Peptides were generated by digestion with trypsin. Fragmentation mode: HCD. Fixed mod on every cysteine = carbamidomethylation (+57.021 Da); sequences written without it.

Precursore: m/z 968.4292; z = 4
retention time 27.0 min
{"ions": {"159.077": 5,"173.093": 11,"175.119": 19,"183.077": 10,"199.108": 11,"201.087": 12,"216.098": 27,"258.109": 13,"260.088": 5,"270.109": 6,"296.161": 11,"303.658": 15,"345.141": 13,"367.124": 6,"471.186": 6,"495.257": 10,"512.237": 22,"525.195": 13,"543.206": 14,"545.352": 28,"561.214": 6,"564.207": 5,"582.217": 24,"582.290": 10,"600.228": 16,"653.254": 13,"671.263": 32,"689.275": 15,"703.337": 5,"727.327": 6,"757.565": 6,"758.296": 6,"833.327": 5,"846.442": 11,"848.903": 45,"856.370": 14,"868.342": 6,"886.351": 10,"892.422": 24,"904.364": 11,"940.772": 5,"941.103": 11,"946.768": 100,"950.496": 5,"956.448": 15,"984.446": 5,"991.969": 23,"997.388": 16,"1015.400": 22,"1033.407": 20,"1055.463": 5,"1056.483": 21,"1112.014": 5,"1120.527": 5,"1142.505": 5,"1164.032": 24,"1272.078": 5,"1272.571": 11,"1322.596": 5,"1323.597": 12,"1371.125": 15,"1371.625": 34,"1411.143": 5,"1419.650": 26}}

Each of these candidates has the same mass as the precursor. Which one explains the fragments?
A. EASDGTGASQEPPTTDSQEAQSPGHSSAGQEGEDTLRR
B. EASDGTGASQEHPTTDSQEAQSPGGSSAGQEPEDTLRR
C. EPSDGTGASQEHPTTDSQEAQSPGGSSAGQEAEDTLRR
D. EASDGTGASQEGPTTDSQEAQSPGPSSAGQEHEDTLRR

A. Matching b and y ions: 21 for A, 10 for B, 4 for C and 9 for D.

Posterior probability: 99%
What each peak is:
175.12  y1
545.35  y4
846.44  y7
703.34  y13++
848.90  y16++
892.42  y17++
956.45  y18++
991.97  y19++
1056.48  y20++
1120.53  y21++
1164.03  y22++
1272.08  y24++
1322.60  y25++
1371.13  y26++
1419.65  y27++
946.77  y27+++
201.09  b2
561.21  b6
689.28  b8
904.36  b10
1033.41  b11
1112.01  y21-NH3++
1411.14  y27-NH3++
183.08  b2-H2O
270.11  b3-H2O
543.21  b6-H2O
600.23  b7-H2O
671.26  b8-H2O
758.30  b9-H2O
886.35  b10-H2O
1015.40  b11-H2O
173.09  a2
159.08  internal-AS
199.11  internal-PT
216.10  internal-SQ
258.11  internal-QE
260.09  internal-SDG
296.16  internal-PPT
345.14  internal-SQE
512.24  internal-PPTTD
1272.57  y24++ isotope
1371.63  y26++ isotope